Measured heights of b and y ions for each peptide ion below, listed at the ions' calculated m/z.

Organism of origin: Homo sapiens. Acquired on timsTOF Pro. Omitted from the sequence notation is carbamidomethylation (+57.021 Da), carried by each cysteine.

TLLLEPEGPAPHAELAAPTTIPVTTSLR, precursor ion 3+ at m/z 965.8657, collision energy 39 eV
328.223 ... 500 b(3)
387.229 ... 538 y(7)^2
441.307 ... 370 b(4)
570.350 ... 543 b(5)
593.346 ... 761 y(11)^2
676.399 ... 299 y(6)
773.452 ... 1000 y(7)
855.957 ... 712 b(17)^2
886.536 ... 467 y(8)
955.007 ... 446 b(19)^2
987.583 ... 424 y(9)
1050.576 ... 109 y(21)^2
1088.631 ... 141 y(10)
1163.624 ... 929 y(23)^2
1185.684 ... 234 y(11)
1228.145 ... 391 y(24)^2
1284.687 ... 326 y(25)^2
1326.705 ... 397 b(13)
1327.758 ... 380 y(13)

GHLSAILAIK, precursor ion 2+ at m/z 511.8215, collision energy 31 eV
444.318 ... 398 y(4)
466.241 ... 790 b(5)
579.325 ... 1000 b(6)
628.439 ... 580 y(6)
692.409 ... 486 b(7)
715.471 ... 551 y(7)
763.446 ... 384 b(8)
828.555 ... 826 y(8)

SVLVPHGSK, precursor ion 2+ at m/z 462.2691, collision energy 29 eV
291.166 ... 585 y(3)
300.192 ... 132 b(3)
428.225 ... 627 y(4)
525.278 ... 1000 y(5)
624.346 ... 423 y(6)
690.393 ... 185 b(7)
737.430 ... 990 y(7)
777.425 ... 115 b(8)
836.499 ... 162 y(8)

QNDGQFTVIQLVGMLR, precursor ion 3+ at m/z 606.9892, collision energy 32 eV
358.136 ... 1000 b(3)
415.157 ... 337 b(4)
476.265 ... 584 y(4)
543.216 ... 247 b(5)
575.333 ... 367 y(5)
688.417 ... 476 y(6)
690.284 ... 494 b(6)
791.332 ... 295 b(7)
816.476 ... 60 y(7)
890.400 ... 536 b(8)
929.560 ... 458 y(8)
1028.629 ... 416 y(9)
1131.543 ... 259 b(10)

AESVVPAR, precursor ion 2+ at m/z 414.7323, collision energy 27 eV
343.209 ... 380 y(3)
442.277 ... 609 y(4)
541.346 ... 376 y(5)
628.378 ... 1000 y(6)
654.346 ... 184 b(7)
757.420 ... 232 y(7)

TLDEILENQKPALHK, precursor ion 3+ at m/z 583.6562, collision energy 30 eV
330.166 ... 829 b(3)
565.346 ... 679 y(5)
572.293 ... 793 b(5)
645.880 ... 1000 y(11)^2
693.441 ... 471 y(6)
710.401 ... 914 y(12)^2
767.915 ... 814 y(13)^2
821.499 ... 129 y(7)
935.542 ... 436 y(8)
1064.585 ... 250 y(9)
1177.669 ... 279 y(10)

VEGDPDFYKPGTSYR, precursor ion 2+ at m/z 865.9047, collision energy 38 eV
401.167 ... 914 b(4)
583.283 ... 1000 y(5)
613.246 ... 885 b(6)
680.336 ... 981 y(6)
760.315 ... 212 b(7)
808.431 ... 567 y(7)
923.378 ... 596 b(8)
971.495 ... 702 y(8)
1051.473 ... 692 b(9)
1118.563 ... 336 y(9)
1233.590 ... 519 y(10)